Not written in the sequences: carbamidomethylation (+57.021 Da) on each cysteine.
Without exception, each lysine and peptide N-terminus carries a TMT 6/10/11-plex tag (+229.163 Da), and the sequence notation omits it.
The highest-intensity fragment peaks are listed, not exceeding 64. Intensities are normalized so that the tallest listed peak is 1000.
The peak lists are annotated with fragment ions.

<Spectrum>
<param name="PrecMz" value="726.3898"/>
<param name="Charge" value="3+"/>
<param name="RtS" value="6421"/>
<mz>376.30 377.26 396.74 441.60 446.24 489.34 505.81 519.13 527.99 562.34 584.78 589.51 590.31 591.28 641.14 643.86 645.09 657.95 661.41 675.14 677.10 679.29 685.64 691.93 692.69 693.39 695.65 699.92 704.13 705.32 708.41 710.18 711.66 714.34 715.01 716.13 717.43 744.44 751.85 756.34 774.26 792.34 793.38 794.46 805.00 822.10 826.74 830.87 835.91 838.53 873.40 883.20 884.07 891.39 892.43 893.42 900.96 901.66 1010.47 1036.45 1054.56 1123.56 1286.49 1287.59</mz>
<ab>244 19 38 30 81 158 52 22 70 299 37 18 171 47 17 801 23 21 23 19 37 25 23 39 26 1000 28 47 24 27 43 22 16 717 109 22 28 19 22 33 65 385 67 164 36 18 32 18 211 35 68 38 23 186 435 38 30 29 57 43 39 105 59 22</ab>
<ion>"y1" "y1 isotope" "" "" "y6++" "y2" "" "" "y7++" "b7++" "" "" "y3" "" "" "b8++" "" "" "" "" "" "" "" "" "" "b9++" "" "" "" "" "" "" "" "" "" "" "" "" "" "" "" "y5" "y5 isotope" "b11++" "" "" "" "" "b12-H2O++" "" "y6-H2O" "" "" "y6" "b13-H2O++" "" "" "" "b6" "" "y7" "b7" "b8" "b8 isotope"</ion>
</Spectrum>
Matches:
  YTDCLQLYVN[+0.9840]STLK	0.98
Mods: deamidation on N10 | Theoretical neutral mass: 2176.1492 Da | Mass error: -0.7 ppm | Cleavages seen: 7 of 13 | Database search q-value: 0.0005 | Protein: Reticulon-1 (Rtn1, Q8K0T0) | Species: Mus musculus | Observed mass: 2176.148 Da | Residues the ladder does not order: Y1-Q6, N10-S11

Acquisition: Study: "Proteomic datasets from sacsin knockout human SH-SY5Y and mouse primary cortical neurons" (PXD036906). The origin of the sample is Mus musculus. The digesting enzyme was trypsin. Acquired with CID fragmentation. Fragment tolerance: 0.5 m/z.